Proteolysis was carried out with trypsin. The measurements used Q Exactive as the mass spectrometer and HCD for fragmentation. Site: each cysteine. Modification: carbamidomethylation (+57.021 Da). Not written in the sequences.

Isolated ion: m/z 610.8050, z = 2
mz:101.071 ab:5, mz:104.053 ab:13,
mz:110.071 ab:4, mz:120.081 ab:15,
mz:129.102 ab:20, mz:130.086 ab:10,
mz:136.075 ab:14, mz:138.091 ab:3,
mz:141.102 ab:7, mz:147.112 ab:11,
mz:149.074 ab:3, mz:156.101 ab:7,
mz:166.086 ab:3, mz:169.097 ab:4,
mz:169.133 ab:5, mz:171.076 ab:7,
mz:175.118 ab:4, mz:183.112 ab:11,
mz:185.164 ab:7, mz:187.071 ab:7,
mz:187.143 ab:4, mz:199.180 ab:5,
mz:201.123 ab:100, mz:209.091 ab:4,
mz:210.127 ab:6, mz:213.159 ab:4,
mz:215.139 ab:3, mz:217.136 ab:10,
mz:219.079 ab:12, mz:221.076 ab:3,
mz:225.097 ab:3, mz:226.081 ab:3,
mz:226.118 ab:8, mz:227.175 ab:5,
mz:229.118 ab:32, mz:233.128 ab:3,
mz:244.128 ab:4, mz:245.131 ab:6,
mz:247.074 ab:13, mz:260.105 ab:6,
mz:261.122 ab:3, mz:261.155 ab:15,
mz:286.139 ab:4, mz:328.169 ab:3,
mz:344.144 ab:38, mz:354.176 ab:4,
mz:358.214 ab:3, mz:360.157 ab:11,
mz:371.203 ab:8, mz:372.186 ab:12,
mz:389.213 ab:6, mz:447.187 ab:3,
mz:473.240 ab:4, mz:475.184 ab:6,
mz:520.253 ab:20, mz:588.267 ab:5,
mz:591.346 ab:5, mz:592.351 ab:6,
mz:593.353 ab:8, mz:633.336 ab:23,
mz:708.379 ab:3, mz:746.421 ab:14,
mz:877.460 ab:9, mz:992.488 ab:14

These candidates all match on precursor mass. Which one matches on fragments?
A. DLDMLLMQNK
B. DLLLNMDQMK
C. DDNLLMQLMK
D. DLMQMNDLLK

A. Compare the matched b and y ions: 12 for A, 3 for B, 1 for C and 4 for D.

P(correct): 0.99
Fragment matches:
201.123 a2
344.144 b3
229.118 b2
633.336 y5
129.102 y1-H2O
520.253 y4
261.155 y2
992.488 y8
746.421 y6
247.074 DM internal
104.053 M immonium
219.079 DM-CO internal
372.186 y3-NH3
147.112 y1
360.157 LDM internal
130.086 y1-NH3
217.136 ML-CO internal
877.460 y7
371.203 y3-H2O
245.131 ML internal
475.184 b4
260.105 MQ internal
389.213 y3
199.180 LL-CO internal
101.071 Q immonium
227.175 LL internal
588.267 b5
244.128 y2-NH3
473.240 LDML internal
358.214 MLL internal
447.187 a4